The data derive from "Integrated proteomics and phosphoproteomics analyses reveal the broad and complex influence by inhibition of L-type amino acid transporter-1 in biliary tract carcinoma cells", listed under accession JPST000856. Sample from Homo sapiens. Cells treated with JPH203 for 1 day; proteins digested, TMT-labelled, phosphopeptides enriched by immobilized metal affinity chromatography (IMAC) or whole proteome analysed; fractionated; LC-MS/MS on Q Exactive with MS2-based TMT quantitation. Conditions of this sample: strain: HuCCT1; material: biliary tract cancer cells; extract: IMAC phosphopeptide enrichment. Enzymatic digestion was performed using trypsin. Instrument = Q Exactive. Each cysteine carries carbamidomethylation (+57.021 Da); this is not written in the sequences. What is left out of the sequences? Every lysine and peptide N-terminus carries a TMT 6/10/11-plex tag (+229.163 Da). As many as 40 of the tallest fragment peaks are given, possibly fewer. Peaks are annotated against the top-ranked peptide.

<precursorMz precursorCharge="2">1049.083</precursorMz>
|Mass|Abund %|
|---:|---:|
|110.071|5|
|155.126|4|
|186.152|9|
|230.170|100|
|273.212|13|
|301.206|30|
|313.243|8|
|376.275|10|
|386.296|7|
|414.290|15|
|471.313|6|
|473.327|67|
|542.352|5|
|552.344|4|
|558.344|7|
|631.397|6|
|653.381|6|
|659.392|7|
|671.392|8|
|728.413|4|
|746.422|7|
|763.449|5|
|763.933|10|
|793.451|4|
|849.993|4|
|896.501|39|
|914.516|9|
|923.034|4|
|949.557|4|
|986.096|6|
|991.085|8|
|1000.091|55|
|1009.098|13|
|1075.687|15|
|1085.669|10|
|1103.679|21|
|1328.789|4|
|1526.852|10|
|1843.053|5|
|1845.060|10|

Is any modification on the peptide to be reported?
Yes, it has phosphorylation on S11.

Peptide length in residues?
13 residues in total.

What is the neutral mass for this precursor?
2096.151 Da, obtained as 2 × (m/z − 1.00728).

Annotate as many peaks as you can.
- y1, 376.275
- y2, 473.327
- b1, 301.206
- b2, 414.290
- b3, 471.313
- b4, 558.344
- b5, 659.392
- b6, 746.422
- b7, 1103.679
- b7++, 552.344
- b9, 1328.789
- y3-H3PO4, 542.352
- y4-H3PO4, 671.392
- y6-H3PO4, 896.501
- y11-H3PO4++, 793.451
- y12-H3PO4++, 849.993
- b6-H2O, 728.413
- b7-H2O, 1085.669
- b11-H3PO4, 1526.852
- b11-H3PO4++, 763.933
- a1, 273.212
- a2, 386.296
- a5, 631.397
- a7, 1075.687
- prec-H3PO4++, 1000.091
- tag ion, 230.170

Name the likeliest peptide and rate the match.
AIGSTSKPQES[Phospho]PK
P(correct): 99%
Close rivals: none

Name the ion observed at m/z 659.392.
m/z 659.392: b5, the first 5 residues (AIGST), charge 1+.

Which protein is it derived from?
DNA repair protein XRCC1 (XRCC1, P18887), residues 231 to 243.